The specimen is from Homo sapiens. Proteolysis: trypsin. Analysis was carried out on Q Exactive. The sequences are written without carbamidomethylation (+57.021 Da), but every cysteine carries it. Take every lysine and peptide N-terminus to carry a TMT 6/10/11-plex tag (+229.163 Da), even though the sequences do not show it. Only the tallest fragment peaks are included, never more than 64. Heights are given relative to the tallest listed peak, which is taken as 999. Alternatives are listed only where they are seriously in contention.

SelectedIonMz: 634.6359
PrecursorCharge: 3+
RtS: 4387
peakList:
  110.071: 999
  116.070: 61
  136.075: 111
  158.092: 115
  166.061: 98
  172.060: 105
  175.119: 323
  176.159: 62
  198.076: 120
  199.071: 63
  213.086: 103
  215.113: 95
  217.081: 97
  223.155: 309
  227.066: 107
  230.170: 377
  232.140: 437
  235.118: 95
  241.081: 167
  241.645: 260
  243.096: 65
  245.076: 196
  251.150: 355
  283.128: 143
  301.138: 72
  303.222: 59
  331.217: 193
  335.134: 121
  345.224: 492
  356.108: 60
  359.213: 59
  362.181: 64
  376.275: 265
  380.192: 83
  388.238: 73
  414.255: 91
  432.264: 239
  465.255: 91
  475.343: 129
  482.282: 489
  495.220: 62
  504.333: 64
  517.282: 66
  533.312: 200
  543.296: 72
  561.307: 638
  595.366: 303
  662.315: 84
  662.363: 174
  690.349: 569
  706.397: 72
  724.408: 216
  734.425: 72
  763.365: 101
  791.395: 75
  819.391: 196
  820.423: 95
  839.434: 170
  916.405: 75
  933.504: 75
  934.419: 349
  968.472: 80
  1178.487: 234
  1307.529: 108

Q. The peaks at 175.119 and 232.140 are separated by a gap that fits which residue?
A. Here the gap is 57.021, a match for glycine (G) with its residue mass of 57.021.

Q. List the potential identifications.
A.
#1 TTEEEDEDELHIGR - near certain, 99%

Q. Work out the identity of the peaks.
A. Imm-H at 110.071; y1-NH3 at 158.092; y1 at 175.119; y2-NH3 at 215.113; internal ED-CO at 217.081; internal LH-CO at 223.155; internal ED-H2O at 227.066; tag ion at 230.170; y2 at 232.140; y4²⁺ at 241.645; internal ED at 245.076; internal LH at 251.150; a1 at 303.222; b1 at 331.217; y3 at 345.224; internal ELH-H2O at 362.181; internal ELH at 380.192; b2-H2O at 414.255; b2 at 432.264; y4-NH3 at 465.255; y4 at 482.282; internal DELH at 495.220; a3 at 533.312; b3-H2O at 543.296; b3 at 561.307; y5 at 595.366; b4 at 690.349; y6-H2O at 706.397; y6 at 724.408; a5 at 791.395; b5 at 819.391; y7 at 839.434; b6-H2O at 916.405; b6 at 934.419; y8 at 968.472; b8 at 1178.487; b9 at 1307.529

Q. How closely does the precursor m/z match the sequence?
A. By calculation the m/z is 634.6357, which means an error of +0.3 ppm.

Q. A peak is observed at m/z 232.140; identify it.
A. The annotation at m/z 232.140 is y2, which stands for the last 2 residues (GR), charge 1+.